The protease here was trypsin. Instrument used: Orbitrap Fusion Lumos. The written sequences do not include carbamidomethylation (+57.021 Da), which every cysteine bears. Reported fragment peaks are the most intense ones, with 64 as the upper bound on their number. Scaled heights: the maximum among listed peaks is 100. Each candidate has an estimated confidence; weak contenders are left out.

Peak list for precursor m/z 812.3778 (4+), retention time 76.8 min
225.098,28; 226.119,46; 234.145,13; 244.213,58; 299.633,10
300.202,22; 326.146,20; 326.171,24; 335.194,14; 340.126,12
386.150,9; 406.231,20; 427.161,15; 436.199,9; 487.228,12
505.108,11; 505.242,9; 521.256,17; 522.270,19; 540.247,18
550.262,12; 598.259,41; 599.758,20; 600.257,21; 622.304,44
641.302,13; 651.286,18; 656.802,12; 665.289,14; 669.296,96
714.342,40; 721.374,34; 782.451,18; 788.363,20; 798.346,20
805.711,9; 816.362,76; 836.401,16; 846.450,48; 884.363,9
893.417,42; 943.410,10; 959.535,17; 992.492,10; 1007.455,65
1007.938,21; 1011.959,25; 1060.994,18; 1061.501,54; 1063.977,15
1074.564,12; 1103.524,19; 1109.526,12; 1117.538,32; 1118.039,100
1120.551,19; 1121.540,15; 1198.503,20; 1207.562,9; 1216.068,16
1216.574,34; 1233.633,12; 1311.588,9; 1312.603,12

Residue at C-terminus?
Lysine, written K.

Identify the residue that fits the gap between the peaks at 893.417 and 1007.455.
The interval measures 114.038 and matches asparagine (N), residue mass 114.043.

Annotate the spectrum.
y2 +SK 234.145, y3 +T 335.194, y4 +A 406.231, y5 +D 521.256, y6 +T 622.304, y7 +V 721.374, y8 +D 836.401, y9 +G 893.417, y10 +N 1007.455, y11 +L 1120.551, y12 +L 1233.633, y19²⁺ 1103.524, y21²⁺ +PQ 1216.068, b2 +SH 225.098, b3 +T 326.146, b6 +SGQ 598.259, b6²⁺ 299.633, b7 +A 669.296, b8 +F 816.362, b16²⁺ 943.410, b18²⁺ +QL 1063.977, y21-NH3²⁺ 1207.562, b7-H2O 651.286, b8-H2O 798.346, a7 641.302, int PQ 226.119, int PQC 386.150, y21²⁺ isotope 1216.574

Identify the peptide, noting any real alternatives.
SHTSGQAFPQCVFDHWQLLNGDVTDATSK
Conf.: firm

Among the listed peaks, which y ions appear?
y2, y3, y4, y5, y6, y7, y8, y9, y10, y11, y12, y19 and y21.

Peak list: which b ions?
b2, b3, b6, b7, b8, b16 and b18.

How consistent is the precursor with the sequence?
From the calculated m/z, 812.3782, an error of -0.5 ppm follows.